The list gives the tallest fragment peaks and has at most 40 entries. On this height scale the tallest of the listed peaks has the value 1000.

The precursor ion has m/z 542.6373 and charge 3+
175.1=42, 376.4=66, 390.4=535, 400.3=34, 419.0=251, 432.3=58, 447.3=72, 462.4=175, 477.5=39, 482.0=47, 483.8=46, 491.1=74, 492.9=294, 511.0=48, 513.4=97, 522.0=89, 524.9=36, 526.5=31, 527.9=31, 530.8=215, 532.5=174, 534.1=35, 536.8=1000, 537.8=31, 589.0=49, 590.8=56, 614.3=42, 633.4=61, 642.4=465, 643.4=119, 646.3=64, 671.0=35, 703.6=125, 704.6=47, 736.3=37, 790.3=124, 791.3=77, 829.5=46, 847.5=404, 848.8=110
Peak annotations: 175.1 [y1 +R], 432.3 [y3 +AW], 646.3 [y5 +TL], 703.6 [y6 +G], 790.3 [y7 +S], 847.5 [y8 +G], 492.9 [y9^2+ +H], 400.3 [b2 +[TMT6plex]-GL], 513.4 [b3 +L], 642.4 [b4 +E], 390.4 [b5^2+ +H], 419.0 [b6^2+ +G], 462.4 [b7^2+ +S], 491.1 [b8^2+ +G], 633.4 [b11^2+ +TLA], 532.5 [b9-H2O^2+], 536.8 [precursor-H2O^3+], 643.4 [b4 M+1], 704.6 [y6 M+1], 791.3 [y7 M+1]
Match: [TMT6plex]-GLLEHGSGTLAWR (0.99)
Molecular formula: C70[13C]4H117N20[15N]O20
Explained intensity: 78%
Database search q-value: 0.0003
Protein: Eukaryotic translation initiation factor 3 subunit D (PAPYR_12532, A0ABQ8U1R2)
Species: Paratrimastix pyriformis

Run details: Source organism: Paratrimastix pyriformis. Conditions of this sample: material: cells; tmt channels: differential centrifugation subcellular fractions (LOPIT). The digestion used trypsin. Mass spectrometer: Orbitrap Fusion. Fragmentation method: CID. MS2 resolution: low (0.5 m/z tolerance).